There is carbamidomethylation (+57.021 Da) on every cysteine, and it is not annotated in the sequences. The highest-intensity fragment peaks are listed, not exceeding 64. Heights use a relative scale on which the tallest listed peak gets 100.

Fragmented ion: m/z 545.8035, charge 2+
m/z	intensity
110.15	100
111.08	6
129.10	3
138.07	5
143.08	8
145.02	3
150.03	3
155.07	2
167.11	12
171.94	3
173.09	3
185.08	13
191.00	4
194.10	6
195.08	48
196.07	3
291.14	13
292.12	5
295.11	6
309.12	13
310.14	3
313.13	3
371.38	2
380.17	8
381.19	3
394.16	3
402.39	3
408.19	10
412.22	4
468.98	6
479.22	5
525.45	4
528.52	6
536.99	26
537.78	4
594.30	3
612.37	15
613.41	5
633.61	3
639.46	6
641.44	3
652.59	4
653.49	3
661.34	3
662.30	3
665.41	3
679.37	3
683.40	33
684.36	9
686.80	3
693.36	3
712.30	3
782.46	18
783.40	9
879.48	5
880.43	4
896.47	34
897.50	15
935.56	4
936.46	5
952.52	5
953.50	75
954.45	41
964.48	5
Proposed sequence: HGNVASLVQR(+10) [firm]
Calculated monoisotopic mass: 1089.5919 Da
Bonds covered: 9 of 9
Taxon: Homo sapiens
Identified fragments: 167.11 a(2) or y(1)-H2O, 185.08 y(1), 195.08 b(2), 291.14 b(3)-H2O, 309.12 b(3), 313.13 y(2), 380.17 a(4), 408.19 b(4), 412.22 y(3), 479.22 b(5), 525.45 y(4), 536.99 p-H2O²⁺, 594.30 y(5)-H2O, 612.37 y(5), 613.41 y(5) M+1, 661.34 b(7)-H2O, 665.41 y(6)-H2O, 679.37 b(7), 683.40 y(6), 684.36 y(6) M+1, 782.46 y(7), 783.40 y(7) M+1, 879.48 y(8)-NH3, 896.47 y(8), 897.50 y(8) M+1, 935.56 y(9)-H2O, 936.46 y(9)-NH3, 953.50 y(9), 954.45 y(9) M+1

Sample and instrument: The biological source of the sample is Homo sapiens. Instrument: Orbitrap Fusion. The fragment scans are low resolution (about ±0.5 m/z).